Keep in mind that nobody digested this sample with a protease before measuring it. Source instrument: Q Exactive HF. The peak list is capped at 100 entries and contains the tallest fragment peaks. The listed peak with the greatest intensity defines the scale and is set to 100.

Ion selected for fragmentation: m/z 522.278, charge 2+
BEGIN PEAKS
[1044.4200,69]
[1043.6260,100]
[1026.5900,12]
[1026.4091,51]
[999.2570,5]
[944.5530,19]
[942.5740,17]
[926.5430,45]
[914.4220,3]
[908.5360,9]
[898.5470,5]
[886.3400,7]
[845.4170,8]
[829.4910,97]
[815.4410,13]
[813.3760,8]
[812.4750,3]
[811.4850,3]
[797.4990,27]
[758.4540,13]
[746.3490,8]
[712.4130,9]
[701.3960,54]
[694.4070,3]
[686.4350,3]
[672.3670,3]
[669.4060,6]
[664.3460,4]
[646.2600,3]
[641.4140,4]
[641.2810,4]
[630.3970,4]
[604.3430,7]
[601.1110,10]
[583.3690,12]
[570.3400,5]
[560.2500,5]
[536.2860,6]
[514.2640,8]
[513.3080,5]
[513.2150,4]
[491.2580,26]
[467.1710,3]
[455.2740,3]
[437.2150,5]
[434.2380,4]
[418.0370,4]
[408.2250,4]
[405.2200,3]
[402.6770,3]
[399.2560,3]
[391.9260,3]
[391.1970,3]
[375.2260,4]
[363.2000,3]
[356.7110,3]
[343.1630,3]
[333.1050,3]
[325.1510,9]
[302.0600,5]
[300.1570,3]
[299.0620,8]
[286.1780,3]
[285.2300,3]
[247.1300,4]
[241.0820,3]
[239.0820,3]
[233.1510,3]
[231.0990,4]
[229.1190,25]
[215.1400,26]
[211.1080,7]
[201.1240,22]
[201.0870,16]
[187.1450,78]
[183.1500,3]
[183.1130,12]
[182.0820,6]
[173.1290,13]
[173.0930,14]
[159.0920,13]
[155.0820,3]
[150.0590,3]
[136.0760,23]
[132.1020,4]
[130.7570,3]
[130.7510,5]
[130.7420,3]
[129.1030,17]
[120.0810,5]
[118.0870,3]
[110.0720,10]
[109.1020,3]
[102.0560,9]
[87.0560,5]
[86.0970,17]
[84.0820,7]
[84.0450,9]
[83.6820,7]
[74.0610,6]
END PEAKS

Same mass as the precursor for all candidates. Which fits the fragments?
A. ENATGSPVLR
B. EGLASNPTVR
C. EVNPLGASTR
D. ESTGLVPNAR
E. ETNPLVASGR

Answer: C

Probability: 0.99
Labelled peaks:
immonium T	74.0610
immonium E-H2O	84.0450
immonium L/I	86.0970
immonium N	87.0560
a1+	102.0560
a2+	201.1240
b2-H2O+	211.1080
b2+	229.1190
b3-H2O+	325.1510
b3+	343.1630
y3+	363.2000
y8++	408.2250
y4+	434.2380
y5+	491.2580
y6+	604.3430
y7+	701.3960
y8+	815.4410